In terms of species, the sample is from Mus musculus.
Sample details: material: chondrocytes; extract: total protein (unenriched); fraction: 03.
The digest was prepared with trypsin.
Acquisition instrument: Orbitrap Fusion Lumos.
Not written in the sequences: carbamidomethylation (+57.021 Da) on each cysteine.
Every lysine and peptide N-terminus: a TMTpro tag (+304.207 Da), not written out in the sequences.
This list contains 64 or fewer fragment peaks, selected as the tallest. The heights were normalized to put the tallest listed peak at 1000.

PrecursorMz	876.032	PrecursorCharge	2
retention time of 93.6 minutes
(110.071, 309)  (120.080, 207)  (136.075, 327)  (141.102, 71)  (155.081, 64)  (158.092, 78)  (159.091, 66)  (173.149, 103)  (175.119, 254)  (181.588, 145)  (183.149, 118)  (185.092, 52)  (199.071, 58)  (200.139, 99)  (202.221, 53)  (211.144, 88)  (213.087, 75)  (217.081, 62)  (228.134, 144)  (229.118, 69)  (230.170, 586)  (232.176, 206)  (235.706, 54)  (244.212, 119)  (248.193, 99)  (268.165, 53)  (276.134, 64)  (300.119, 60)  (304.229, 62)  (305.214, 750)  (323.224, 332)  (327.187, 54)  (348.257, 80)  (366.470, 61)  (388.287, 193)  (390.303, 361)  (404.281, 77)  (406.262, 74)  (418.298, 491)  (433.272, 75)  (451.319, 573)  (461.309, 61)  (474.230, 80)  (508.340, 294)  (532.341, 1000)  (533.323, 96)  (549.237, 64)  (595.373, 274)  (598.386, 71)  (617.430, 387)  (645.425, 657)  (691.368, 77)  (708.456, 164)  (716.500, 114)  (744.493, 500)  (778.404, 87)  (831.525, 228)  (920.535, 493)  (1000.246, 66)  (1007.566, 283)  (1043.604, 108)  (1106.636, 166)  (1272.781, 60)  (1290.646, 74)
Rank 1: LNIVSPDLSGK (near certain, 99%)
PTMs: only the fixed ones | Share of listed intensity explained: 60% | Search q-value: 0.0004 | Measured neutral mass: 1750.049 Da | Order not shown by the fragments: P6-D7
Explained peaks: 532.341 = b2, 305.214 = tag ion, 645.425 = b3, 451.319 = y1, 744.493 = b4, 920.535 = y6, 418.298 = b1, 617.430 = a3, 390.303 = a1, 508.340 = y2, 1007.566 = y7, 595.373 = y3, 831.525 = b5, 1106.636 = y8, 708.456 = y4, 228.134 = int. NI, 716.500 = a4, 1043.604 = b7, 200.139 = int. NI-CO, 213.087 = int. PD, 229.118 = int. DL, 300.119 = int. SPD, 185.092 = int. SP